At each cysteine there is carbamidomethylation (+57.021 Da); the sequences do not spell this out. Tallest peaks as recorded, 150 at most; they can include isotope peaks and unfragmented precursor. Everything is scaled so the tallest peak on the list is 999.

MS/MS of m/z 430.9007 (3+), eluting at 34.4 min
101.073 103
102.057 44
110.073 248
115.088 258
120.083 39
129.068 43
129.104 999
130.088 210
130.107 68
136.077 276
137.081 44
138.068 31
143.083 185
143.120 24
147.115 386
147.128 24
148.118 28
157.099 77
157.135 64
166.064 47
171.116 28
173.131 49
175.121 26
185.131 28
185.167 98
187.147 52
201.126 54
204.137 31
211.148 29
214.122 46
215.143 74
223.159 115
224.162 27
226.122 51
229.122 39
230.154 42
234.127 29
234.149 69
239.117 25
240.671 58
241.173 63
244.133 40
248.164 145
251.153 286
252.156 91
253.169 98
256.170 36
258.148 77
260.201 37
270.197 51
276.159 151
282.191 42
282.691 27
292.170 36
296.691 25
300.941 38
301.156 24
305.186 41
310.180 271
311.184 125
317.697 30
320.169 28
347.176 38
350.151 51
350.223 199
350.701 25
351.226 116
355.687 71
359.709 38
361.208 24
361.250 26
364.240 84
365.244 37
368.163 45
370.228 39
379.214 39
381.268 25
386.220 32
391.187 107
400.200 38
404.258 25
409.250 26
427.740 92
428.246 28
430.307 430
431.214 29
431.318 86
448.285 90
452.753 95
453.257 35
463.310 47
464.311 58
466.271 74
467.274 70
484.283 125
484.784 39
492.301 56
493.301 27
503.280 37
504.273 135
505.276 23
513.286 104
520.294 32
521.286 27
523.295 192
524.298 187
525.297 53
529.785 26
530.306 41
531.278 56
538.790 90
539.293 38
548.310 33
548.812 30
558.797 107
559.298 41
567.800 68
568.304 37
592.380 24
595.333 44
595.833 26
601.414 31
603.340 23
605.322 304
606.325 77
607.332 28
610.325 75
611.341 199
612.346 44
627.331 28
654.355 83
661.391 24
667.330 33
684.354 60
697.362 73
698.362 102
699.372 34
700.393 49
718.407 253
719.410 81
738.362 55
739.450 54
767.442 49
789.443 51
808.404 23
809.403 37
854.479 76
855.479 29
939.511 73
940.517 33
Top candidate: GVETHLSYVASK
Conf.: very strong
Next best: nothing close
PTMs: none; Formula: C57H91N15O19; Calculated mass: 1289.6616 Da; Precursor error: +14.5 ppm; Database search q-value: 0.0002; Protein: Replication initiator protein (BN424_pb0001, A0A1Z5AZ26); Position in protein: 105-116; Residues the ladder does not order: G1-V2, S7-Y8
Fragment ions: 102.057 immonium E, 110.073 immonium H, 129.104 a2, 130.088 y1-NH3, 130.107 a2+i, 136.077 immonium Y, 137.081 immonium Y+i, 147.115 y1, 148.118 y1+i, 157.099 b2, 234.149 y2, 258.148 a3, 305.186 y3, 350.151 internal ETH-H2O, 368.163 internal ETH, 404.258 y4, 452.753 y8^2, 453.257 y8^2+i, 503.280 y9^2, 558.797 y10-H2O^2, 559.298 y10-H2O^2+i, 567.800 y10^2, 568.304 y10^2+i, 654.355 y6, 767.442 y7
Likely also present: VLHIQSSGGVYK/3 at m/z 429.91, with 310.180 y2, 350.223 b3, 409.250 y3, 463.310 b4, 466.271 y4, 523.295 y5, 610.325 y6, 697.362 y7

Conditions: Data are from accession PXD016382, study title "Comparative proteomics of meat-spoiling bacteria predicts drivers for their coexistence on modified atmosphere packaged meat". The sample: material: bacterial cells; medium: meat simulation medium; time: exponential growth phase. Enzymatic digestion was performed using trypsin. Instrument used: Q Exactive HF-X. Fragmentation used: HCD.